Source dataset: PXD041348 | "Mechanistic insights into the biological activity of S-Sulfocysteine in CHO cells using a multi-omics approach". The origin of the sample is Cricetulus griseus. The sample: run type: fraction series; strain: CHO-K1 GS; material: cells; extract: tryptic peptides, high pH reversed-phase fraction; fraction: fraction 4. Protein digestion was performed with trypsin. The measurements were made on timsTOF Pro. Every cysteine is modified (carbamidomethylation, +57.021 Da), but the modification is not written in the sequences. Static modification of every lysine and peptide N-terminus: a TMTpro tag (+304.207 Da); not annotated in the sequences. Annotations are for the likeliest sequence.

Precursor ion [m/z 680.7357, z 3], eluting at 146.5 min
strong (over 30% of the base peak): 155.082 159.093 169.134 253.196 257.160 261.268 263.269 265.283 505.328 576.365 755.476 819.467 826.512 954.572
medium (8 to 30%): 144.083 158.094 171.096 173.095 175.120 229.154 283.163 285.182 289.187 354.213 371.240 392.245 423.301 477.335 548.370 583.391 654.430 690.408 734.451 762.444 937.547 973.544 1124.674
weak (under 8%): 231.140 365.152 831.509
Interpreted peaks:
mz,ion
155.082,GP internal
158.094,y1-NH3
159.093,imm. W
175.120,y1
257.160,y2-NH3
354.213,y3-NH3
371.240,y3
392.245,b1
477.335,a2
505.328,b2
548.370,a3
576.365,b3
583.391,y5
654.430,y6
734.451,a4
755.476,y7
762.444,b4
819.467,b5
826.512,y8
937.547,y9-NH3
954.572,y9
973.544,b7
1124.674,y11
First choice: SLAWGPGLQATAVLPVR [99%]
PTMs: only the fixed ones; Molecular formula: C88[13C]7H155N23[15N]2O24; Monoisotopic mass: 2039.1852 Da; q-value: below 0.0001; Residues the ladder does not order: V13-L14, P15-V16